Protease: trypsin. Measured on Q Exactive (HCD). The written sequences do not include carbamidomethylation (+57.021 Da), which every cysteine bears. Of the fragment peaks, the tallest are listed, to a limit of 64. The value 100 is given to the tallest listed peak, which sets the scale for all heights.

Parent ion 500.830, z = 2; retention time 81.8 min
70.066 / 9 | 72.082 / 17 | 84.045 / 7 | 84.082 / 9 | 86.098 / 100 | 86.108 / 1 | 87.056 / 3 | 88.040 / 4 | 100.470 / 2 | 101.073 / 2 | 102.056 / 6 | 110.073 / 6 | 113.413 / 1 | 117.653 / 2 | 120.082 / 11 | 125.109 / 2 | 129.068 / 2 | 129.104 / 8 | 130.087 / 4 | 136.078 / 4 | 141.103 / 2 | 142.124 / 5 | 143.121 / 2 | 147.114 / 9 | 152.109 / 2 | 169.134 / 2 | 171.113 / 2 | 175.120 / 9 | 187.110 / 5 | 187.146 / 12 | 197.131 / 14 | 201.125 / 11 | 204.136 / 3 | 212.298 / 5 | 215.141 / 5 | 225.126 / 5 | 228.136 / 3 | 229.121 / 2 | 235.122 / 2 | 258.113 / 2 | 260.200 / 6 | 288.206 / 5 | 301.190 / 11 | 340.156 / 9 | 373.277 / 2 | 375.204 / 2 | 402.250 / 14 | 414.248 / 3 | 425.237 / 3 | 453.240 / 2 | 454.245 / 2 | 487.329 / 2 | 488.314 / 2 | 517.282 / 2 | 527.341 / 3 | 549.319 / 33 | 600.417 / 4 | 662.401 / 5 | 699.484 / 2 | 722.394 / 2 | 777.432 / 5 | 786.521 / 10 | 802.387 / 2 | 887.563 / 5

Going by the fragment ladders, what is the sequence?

A precursor at m/z 500.830 with charge 2+ means a neutral mass of 999.645 Da.

From the C-terminus, the y series, with water plus one proton (19.018) as its origin:
y1 147.114: +128.096 = K
y2 260.200: +113.086 = L/I
y3 373.277: +113.077 = L/I
y5 600.417: +227.140 = possibly A + R, or L/I + N, or Q + V (order not shown)
y6 699.484: +99.067 = V
y7 786.521: +87.037 = S
y8 887.563: +101.042 = T
Delta mass, final y ion to intact peptide (MH+): 113.09 = L/I

Partial sequence: LTSV<227.140>LLK. Read L as L or I.

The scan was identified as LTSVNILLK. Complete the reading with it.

227.140 = NI (calculated 227.127)
The peptide's calculated mass is 999.633 Da.

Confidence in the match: firm, 99%
What each peak is: 72.082 V immonium, 84.082 K-NH3 immonium, 86.098 L/I immonium, 87.056 N immonium, 129.104 y1-H2O+, 130.087 y1-NH3+, 147.114 y1+, 187.110 internal SV, 187.146 a2+, 197.131 b2-H2O+, 215.141 b2+, 228.136 internal NI, 260.200 y2+, 373.277 y3+, 600.417 y5+, 699.484 y6+, 786.521 y7+, 887.563 y8+